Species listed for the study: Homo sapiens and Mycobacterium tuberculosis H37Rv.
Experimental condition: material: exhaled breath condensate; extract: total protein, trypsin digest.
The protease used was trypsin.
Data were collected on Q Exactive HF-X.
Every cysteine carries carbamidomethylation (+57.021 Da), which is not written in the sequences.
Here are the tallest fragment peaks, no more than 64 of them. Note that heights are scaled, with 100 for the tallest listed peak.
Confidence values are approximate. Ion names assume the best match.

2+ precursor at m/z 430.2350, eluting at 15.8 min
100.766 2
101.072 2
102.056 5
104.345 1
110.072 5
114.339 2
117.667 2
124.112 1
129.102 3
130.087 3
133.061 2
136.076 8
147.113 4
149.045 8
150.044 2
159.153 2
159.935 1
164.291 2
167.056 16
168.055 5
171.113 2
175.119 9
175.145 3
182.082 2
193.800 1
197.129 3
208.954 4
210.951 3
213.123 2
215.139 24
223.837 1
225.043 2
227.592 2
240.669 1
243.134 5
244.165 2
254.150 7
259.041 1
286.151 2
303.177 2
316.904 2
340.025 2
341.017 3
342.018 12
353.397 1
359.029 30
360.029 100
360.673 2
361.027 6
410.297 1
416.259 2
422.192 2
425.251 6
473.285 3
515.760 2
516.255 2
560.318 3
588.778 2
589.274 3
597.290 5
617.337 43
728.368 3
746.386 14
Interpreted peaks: y1 +R (175.119) | y2 +Q (303.177) | y3 +L (416.259) | y4 +G (473.285) | y5 +S (560.318) | y6 +G (617.337) | y7 +E (746.386) | b2 +LE (243.134) | y2-NH3 (286.151) | y7-H2O (728.368) | a2 (215.139) | imm Q (101.072) | imm E (102.056)
Proposed sequence: LEGSGLQR
Posterior probability: 99%
Alternative assignments: none close
Modified residues: none
Molecular formula: C35H62N12O13
Calculated mass: 858.4559 Da
Intensity explained: 29%
Bond coverage: 7 of 7
From protein: Protein-glutamine gamma-glutamyltransferase K (TGM1, P22735)
Residues: 728-735
Organism: Homo sapiens
Observed mass: 858.455 Da
Residues the ladder does not order: none